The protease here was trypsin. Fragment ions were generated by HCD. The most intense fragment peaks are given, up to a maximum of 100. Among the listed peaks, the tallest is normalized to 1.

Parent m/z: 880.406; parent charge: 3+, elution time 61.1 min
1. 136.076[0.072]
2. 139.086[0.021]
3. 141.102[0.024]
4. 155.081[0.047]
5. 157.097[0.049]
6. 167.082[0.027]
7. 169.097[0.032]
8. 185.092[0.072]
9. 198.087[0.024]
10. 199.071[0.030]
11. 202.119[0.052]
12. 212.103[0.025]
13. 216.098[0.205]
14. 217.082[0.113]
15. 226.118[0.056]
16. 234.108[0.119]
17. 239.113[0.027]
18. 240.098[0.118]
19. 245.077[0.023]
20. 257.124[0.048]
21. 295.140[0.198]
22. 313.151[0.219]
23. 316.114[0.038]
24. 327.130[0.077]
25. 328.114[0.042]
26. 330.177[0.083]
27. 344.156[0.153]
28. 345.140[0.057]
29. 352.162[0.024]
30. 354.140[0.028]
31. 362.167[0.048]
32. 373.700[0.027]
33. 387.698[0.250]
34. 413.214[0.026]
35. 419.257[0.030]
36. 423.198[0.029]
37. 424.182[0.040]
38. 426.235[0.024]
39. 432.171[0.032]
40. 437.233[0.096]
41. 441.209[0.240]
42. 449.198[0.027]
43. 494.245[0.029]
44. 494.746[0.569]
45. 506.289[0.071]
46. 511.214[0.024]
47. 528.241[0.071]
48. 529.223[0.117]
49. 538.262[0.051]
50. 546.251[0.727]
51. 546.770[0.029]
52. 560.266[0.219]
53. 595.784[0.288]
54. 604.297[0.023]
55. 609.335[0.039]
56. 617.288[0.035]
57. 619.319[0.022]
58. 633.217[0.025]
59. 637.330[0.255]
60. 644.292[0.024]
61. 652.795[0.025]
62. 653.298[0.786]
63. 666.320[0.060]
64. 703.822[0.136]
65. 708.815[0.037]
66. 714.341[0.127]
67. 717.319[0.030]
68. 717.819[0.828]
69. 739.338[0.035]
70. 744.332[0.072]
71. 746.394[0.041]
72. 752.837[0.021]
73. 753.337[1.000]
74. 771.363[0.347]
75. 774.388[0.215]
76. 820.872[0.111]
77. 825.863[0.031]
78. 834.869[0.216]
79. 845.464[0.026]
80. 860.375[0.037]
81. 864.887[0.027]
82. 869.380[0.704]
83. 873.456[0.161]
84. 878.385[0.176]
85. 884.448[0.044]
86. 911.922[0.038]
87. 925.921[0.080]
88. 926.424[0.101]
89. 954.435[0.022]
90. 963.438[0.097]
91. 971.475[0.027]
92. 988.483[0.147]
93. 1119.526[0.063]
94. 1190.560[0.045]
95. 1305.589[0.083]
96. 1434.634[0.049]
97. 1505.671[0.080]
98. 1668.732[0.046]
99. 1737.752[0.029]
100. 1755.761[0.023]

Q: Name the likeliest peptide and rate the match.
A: {"(tmtpro)-NSMHVDMADEAYSIGPAPSQQS": "near certain, 99%"}

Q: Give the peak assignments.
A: immonium Y (136.076), internal-PA-28 (141.102), internal-GP (155.081), internal-PS-28 (157.097), internal-PS-18 (167.082), internal-PA (169.097), internal-PS (185.092), y2-18 (216.098), y2-17 (217.082), internal-GPA (226.118), y2 (234.108), internal-DE (245.077), internal-QQ (257.124), internal-PSQ-18 (295.140), internal-PSQ (313.151), internal-ADE (316.114), y3-18 (344.156), y3-17 (345.140), internal-HVD (352.162), y3 (362.167), b4(2+) (387.698), b1 (419.257), y4-17 (432.171), b5(2+) (437.233), internal-PSQQ (441.209), y4 (449.198), b6(2+) (494.746), b2 (506.289), y5-18 (528.241), y5-17 (529.223), y5 (546.251), b7(2+) (560.266), b8(2+) (595.784), a3 (609.335), y6 (617.288), b3-18 (619.319), b3 (637.330), b9-18(2+) (644.292), b9(2+) (653.298), b10-18(2+) (708.815), y7 (714.341), b10(2+) (717.819), b11-18(2+) (744.332), a4 (746.394), b11(2+) (753.337), y8 (771.363), b4 (774.388), b12-18(2+) (825.863), b12(2+) (834.869), a5 (845.464), b13-18(2+) (869.380), b5 (873.456), b13(2+) (878.385), y9 (884.448), b14-18(2+) (925.921), b14-18(2+) iso1 (926.424), b15(2+) (963.438), y10 (971.475), b6 (988.483), b7 (1119.526), b8 (1190.560), b9 (1305.589), b10 (1434.634), b11 (1505.671), b12 (1668.732), b13-18 (1737.752), b13 (1755.761)

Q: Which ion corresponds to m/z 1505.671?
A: That's b11 at m/z 1505.671, in other words the first 11 residues (NSMHVDMADEA), charge 1+.

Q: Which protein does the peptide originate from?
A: Methylcrotonoyl-CoA carboxylase subunit alpha, mitochondrial (Mccc1, Q99MR8), residues 81 to 102.

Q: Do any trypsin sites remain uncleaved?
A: No missed cleavages.